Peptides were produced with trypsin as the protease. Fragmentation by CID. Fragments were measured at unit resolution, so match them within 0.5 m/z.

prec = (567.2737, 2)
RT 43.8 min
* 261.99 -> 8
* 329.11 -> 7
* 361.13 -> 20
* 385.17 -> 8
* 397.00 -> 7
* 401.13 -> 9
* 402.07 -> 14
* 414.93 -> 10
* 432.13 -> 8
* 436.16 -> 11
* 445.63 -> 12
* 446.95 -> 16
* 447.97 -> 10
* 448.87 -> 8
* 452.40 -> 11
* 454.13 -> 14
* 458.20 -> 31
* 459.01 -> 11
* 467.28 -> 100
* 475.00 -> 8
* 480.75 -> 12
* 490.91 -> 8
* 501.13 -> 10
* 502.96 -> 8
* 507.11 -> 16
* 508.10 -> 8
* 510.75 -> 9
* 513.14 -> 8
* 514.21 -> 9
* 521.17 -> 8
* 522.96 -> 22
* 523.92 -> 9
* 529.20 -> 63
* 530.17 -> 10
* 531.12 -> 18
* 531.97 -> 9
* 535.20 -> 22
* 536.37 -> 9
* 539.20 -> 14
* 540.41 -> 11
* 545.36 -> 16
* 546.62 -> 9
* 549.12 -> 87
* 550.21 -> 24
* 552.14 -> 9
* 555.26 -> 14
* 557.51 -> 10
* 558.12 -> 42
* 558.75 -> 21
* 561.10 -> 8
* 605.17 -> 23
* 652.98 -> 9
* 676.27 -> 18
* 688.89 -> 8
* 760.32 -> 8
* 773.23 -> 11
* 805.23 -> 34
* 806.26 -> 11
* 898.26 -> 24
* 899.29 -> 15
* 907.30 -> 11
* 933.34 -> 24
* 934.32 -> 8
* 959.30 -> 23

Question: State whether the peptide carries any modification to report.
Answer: Yes. What should be reported: oxidation on M5.

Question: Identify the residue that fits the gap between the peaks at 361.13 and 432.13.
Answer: The spacing of 71.00 matches alanine (A), whose residue mass is 71.04.

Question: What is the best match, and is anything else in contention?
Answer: SLQEM[Oxidation]PAWR (very high)

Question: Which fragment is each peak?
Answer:
329.11 → b3
361.13 → y2
432.13 → y3
458.20 → b4
459.01 → b4 13C
467.28 → y7^2
529.20 → y4
530.17 → y4 13C
558.12 → prec-H2O^2
605.17 → b5
676.27 → y5
773.23 → b7
805.23 → y6
806.26 → y6 13C
933.34 → y7
934.32 → y7 13C
959.30 → b8

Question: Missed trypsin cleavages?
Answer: Missed sites: 0.

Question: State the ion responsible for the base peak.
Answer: m/z 467.28: y7^2, the last 7 residues (QEMPAWR), charge 2+.